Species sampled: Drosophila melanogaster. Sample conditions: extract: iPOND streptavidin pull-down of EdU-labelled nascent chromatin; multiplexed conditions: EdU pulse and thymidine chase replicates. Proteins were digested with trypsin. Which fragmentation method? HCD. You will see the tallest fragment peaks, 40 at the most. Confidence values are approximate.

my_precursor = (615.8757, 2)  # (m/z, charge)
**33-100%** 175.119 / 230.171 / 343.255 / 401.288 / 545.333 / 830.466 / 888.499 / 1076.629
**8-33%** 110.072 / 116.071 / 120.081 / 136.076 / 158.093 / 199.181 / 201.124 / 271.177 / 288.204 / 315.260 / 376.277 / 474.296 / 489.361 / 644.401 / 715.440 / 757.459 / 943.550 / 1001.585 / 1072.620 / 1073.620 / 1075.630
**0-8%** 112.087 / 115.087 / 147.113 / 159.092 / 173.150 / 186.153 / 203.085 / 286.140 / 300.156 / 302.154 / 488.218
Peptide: [TMT6plex]-IMAVADLLR, almost certain
Formula: C52[13C]4H100N13[15N]O14S | Calculated mass: 1229.7369 Da | Error: -0.0 ppm | Bond coverage: 8 of 8 | Protein: Rac GTPase-activating protein 1 (tum, Q9N9Z9) | Measured neutral mass: 1229.737 Da
What each peak is: immonium R-NH3 at 112.087; y1-NH3 at 158.093; y1 at 175.119; int. MA at 203.085; intact tag at 230.171; y2-NH3 at 271.177; int. VAD at 286.140; y2 at 288.204; int. ADL at 300.156; int. MAV at 302.154; a1 at 315.260; b1 at 343.255; y3 at 401.288; b2 at 474.296; b3 at 545.333; b4 at 644.401; b5 at 715.440; y7 at 757.459; b6 at 830.466; y8 at 888.499; b7 at 943.550